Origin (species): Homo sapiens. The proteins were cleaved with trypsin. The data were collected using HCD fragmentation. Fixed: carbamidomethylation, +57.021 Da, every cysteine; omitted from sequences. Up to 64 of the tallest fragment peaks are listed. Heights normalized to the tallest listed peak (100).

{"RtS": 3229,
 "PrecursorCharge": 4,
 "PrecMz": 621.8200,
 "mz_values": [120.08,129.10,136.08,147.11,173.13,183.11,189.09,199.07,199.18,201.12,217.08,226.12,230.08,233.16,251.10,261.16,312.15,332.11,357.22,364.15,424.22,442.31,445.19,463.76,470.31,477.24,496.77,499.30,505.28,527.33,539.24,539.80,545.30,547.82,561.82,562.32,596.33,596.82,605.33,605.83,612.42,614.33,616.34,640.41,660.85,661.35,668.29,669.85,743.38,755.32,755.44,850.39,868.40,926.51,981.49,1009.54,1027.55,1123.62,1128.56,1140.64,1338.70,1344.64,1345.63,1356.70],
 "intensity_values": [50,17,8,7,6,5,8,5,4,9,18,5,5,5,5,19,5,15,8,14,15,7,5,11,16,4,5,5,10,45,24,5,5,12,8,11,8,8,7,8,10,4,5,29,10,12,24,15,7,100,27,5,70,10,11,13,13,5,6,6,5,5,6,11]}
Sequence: RLSIGLDNGTISEFILSEDYNK [confident, 99%]
Share of listed intensity explained: 86%; Bond coverage: 18 of 21; From protein: WD repeat and FYVE domain-containing protein 2 (WDFY2, Q96P53); Position in protein: 82-103; Order not fixed by the main ion series: R1-S3, N8-G9
Peak identities:
* 120.08 = imm F
* 129.10 = y1-H2O
* 136.08 = imm Y
* 147.11 = y1
* 173.13 = internal LS-CO
* 183.11 = internal LS-H2O
* 189.09 = internal SE-CO
* 199.07 = internal SE-H2O
* 201.12 = internal LS
* 217.08 = internal SE
* 230.08 = internal DN
* 261.16 = y2
* 332.11 = internal SED
* 357.22 = b3
* 364.15 = internal SEF
* 424.22 = y3
* 442.31 = a4
* 445.19 = internal LSED
* 463.76 = b9++
* 470.31 = b4
* 477.24 = internal ISEF
* 505.28 = b10-H2O++
* 527.33 = b5
* 539.24 = y4
* 561.82 = b11-H2O++
* 605.33 = b12-H2O++
* 605.83 = b12-NH3++
* 612.42 = a6
* 614.33 = b12++
* 640.41 = b6
* 668.29 = y5
* 669.85 = b13-H2O++
* 743.38 = b14-H2O++
* 755.32 = y6
* 755.44 = b7
* 850.39 = y7-H2O
* 868.40 = y7
* 926.51 = b9
* 981.49 = y8
* 1009.54 = b10-H2O
* 1027.55 = b10
* 1123.62 = b11-NH3
* 1128.56 = y9
* 1140.64 = b11
* 1338.70 = b13-H2O
* 1344.64 = y11
* 1356.70 = b13